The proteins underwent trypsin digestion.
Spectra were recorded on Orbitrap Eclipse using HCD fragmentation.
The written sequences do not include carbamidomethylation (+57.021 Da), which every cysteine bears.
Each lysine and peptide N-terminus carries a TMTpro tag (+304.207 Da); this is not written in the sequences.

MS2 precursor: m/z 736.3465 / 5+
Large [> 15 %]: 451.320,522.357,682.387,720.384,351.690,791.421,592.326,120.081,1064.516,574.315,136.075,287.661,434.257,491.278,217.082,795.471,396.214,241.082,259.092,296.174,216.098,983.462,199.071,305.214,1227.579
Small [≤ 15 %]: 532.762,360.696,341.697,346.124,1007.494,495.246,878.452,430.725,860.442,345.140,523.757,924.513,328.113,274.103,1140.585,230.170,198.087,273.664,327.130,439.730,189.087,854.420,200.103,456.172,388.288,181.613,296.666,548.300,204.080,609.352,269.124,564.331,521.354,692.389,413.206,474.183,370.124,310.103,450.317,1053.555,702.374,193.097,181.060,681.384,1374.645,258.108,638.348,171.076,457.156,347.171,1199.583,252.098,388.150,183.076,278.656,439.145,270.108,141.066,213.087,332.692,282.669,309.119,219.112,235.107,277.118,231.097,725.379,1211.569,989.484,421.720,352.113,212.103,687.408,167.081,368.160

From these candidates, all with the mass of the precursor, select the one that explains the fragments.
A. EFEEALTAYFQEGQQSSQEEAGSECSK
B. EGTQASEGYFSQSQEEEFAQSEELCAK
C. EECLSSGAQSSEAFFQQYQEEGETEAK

Candidate B.

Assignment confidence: very strong
Assigned peaks: 120.081 (immonium F), 136.075 (immonium Y), 189.087 (internal SE-28), 198.087 (internal SQ-18), 199.071 (internal SE-18), 200.103 (internal QA), 216.098 (internal SQ), 217.082 (internal SE), 219.112 (internal FA), 231.097 (internal EE-28), 235.107 (internal FS), 241.082 (internal EE-18), 258.108 (internal QE), 259.092 (internal EE), 274.103 (internal SEG), 277.118 (internal EF), 305.214 (whole tag), 327.130 (internal SQE-18), 328.113 (internal SEE-18), 341.697 (y3(2+)), 345.140 (internal SQE), 346.124 (internal SEE), 347.171 (internal FAQ), 368.160 (internal GYF), 434.257 (b1), 451.320 (y1), 474.183 (internal SQEE), 491.278 (b2), 522.357 (y2), 564.331 (a3), 574.315 (b3-18), 592.326 (b3), 682.387 (y3), 692.389 (a4), 702.374 (b4-18), 720.384 (b4), 791.421 (b5), 795.471 (y4), 860.442 (b6-18), 878.452 (b6), 924.513 (y5), 989.484 (b7-18), 1007.494 (b7), 1053.555 (y6), 1064.516 (b8), 1140.585 (y7), 1199.583 (a9), 1227.579 (b9), 1374.645 (b10)